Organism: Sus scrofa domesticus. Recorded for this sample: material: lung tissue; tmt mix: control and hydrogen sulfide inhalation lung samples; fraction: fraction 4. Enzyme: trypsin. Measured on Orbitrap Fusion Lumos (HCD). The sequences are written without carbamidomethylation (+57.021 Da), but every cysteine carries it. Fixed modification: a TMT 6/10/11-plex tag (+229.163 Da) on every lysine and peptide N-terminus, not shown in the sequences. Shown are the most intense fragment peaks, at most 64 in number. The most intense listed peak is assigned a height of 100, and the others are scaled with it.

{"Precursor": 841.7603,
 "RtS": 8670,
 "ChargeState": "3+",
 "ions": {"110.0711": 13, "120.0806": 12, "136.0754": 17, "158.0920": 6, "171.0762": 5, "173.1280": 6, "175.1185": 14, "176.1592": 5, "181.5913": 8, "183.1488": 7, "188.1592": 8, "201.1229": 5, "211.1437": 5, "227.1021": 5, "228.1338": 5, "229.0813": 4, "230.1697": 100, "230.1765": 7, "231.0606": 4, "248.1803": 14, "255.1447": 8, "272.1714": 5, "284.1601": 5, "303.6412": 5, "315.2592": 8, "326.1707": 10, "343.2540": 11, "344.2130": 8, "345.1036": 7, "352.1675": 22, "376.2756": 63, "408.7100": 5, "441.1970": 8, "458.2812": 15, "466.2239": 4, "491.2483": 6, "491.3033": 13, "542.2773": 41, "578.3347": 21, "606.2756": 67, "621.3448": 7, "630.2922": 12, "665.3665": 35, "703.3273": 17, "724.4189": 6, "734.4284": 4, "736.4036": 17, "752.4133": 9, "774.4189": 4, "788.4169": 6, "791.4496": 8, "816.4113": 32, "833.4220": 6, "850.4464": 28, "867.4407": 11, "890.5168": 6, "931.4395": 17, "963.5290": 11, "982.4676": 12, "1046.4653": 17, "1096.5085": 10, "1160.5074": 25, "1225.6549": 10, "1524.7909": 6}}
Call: NM(+15.99)DPLN(+0.98)DNVTSLLNASSDK
Confidence: near certain, 99%
Formula: C99[13C]8H177N25[15N]2O40S | Precursor error: +0.6 ppm | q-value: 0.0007 | Precursor neutral mass: 2522.259 Da | Order not shown by the fragments: V9-L12
Fragment matches: y_1 (376.2756), y_2 (491.3033), y_3 (578.3347), y_4 (665.3665), y_5 (736.4036), y_6 (850.4464), y_7 (963.5290), b_1 (344.2130), b_2 (491.2483), b_3 (606.2756), b_4 (703.3273), b_5 (816.4113), b_6 (931.4395), b_7 (1046.4653), b_8 (1160.5074), y_6-NH3 (833.4220), b_3-CH4SO (542.2773), b_5-CH4SO (752.4133), b_6-CH4SO (867.4407), b_7-CH4SO (982.4676), b_8-CH4SO (1096.5085), a_5 (788.4169), internal VT-CO (173.1280), internal PL-CO (183.1488), internal VT (201.1229), internal PL (211.1437), internal LN (228.1338), internal N(+0.98)D (231.0606), internal DPL (326.1707), internal N(+0.98)DN (345.1036), internal DPLN(+0.98) (441.1970), whole tag (230.1697)